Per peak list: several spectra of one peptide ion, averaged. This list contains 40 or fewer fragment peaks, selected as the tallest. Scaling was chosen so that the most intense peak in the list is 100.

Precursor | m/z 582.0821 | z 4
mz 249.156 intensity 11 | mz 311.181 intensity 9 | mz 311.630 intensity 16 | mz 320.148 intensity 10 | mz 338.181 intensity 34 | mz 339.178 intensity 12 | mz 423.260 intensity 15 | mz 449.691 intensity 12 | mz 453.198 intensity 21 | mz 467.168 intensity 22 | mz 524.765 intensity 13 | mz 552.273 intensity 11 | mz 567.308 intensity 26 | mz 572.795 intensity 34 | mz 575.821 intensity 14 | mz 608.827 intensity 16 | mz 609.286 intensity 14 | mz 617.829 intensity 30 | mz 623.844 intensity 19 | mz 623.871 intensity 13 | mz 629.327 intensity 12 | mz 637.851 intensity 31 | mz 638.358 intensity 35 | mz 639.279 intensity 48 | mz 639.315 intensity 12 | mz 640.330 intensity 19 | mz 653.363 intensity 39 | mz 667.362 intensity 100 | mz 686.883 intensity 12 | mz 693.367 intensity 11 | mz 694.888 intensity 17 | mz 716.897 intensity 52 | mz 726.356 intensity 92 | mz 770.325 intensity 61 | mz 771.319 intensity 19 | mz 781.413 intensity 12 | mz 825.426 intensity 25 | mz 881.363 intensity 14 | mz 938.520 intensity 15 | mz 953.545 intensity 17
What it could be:
#1 LIHTDLKPENILLVSSEYIK | 90%
Cleavages seen: 7 of 19
Annotated peaks: 423.260 -> y3+, 639.315 -> y5+, 726.356 -> y6+, 825.426 -> y7+, 938.520 -> y8+, 693.367 -> b6+, 637.851 -> b11++, 338.181 -> b6-H2O++, 572.795 -> b10-NH3++, 629.327 -> b11-NH3++, 467.168 -> internal SSEY, 567.308 -> internal PENIL, 638.358 -> b11++ M+1

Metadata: The biological source of the sample is Zea mays. Tandem mass spectra were obtained by CID.